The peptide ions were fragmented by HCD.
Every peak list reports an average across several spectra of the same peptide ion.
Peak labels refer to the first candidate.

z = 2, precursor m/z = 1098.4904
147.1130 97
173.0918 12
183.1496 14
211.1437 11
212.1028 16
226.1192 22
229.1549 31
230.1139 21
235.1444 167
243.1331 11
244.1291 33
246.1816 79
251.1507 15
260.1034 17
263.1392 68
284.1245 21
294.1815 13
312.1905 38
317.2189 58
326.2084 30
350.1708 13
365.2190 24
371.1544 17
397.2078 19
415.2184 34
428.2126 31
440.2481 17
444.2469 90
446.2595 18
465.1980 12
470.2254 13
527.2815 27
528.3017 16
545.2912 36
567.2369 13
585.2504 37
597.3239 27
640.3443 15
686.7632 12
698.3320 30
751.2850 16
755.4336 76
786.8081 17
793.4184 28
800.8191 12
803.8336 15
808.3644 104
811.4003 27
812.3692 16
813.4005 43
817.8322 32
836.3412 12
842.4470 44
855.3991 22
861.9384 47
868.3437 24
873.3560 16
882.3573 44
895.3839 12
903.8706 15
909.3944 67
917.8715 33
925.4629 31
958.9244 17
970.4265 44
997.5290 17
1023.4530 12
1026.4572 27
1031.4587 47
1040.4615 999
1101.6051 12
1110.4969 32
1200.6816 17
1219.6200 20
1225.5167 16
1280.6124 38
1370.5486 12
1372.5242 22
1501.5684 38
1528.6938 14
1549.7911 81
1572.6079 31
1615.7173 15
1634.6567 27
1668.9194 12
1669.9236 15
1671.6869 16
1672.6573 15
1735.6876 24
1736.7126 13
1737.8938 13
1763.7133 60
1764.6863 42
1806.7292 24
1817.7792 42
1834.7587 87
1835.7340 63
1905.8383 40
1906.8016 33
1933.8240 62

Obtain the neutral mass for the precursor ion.
Evaluating 2 × (m/z − 1.00728) gives 2194.966 Da.

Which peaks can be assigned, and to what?
- y(1), 147.1130
- y(2), 246.1816
- y(3), 317.2189
- y(4), 446.2595
- b(2), 263.1392
- b(3), 350.1708
- b(4), 465.1980
- b(7), 855.3991
- b(8), 970.4265
- y(2)-NH3, 229.1549
- a(2), 235.1444

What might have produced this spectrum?
YVSDSFRDC[Carbamidomethyl]FALEC[Carbamidomethyl]EAVK
Confidence in the match: 99%

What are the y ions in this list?
y1, y2, y3 and y4.

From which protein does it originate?
Phosphoenolpyruvate synthase (ppsA, P23538), residues 613 to 630.